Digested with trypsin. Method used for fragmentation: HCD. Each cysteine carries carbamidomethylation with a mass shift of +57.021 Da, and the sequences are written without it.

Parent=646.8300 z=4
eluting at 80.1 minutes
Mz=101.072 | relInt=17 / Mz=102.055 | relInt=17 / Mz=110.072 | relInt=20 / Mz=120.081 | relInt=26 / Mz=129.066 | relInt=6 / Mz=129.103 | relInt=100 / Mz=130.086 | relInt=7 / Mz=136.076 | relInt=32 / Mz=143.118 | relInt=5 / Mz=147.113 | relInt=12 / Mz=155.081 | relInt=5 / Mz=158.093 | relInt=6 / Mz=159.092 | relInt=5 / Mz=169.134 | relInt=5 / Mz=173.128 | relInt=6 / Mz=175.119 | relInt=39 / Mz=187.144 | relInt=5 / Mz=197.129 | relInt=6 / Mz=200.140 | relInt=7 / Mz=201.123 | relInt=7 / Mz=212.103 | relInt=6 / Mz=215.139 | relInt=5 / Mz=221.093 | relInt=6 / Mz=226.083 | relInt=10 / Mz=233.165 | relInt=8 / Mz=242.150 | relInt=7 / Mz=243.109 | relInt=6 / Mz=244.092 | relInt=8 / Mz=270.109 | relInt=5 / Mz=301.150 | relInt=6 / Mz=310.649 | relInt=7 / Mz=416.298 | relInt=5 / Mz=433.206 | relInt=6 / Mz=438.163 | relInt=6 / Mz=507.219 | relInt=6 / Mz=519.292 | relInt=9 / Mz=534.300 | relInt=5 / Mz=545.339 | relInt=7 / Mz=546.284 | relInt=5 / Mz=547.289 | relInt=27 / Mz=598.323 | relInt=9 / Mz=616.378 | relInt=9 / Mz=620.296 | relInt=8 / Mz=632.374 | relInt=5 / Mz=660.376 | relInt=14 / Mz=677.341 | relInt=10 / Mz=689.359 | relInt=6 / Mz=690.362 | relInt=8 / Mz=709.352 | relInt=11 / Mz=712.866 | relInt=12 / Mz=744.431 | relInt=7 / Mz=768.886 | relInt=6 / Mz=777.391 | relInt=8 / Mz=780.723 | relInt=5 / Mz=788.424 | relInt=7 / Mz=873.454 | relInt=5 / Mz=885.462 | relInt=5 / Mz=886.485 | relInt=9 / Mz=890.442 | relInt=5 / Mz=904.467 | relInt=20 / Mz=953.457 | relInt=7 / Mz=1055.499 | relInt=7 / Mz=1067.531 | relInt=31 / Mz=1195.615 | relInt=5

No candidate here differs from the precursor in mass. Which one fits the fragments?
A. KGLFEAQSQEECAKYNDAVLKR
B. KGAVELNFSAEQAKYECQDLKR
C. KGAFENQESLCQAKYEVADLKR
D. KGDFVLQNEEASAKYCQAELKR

D, which is KGDFVLQNEEASAKYCQAELKR.

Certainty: highly likely, 90%
Assigned peaks: immonium Q at 101.072 | immonium E at 102.055 | immonium F at 120.081 | immonium Y at 136.076 | y1-NH3 at 158.093 | y1 at 175.119 | y3-NH3^2 at 200.140 | int NE-H2O at 226.083 | int LQ at 242.150 | int QN at 243.109 | int NE at 244.092 | b3 at 301.150 | y3 at 416.298 | a5 at 519.292 | y4 at 545.339 | b5 at 547.289 | y9^2 at 598.323 | y5 at 616.378 | a6 at 632.374 | b6 at 660.376 | y11^2 at 677.341 | y12^2 at 712.866 | y6 at 744.431 | y13-NH3^2 at 768.886 | y13^2 at 777.391 | b7 at 788.424 | b8-NH3 at 885.462 | y7 at 904.467 | y8 at 1067.531 | y9 at 1195.615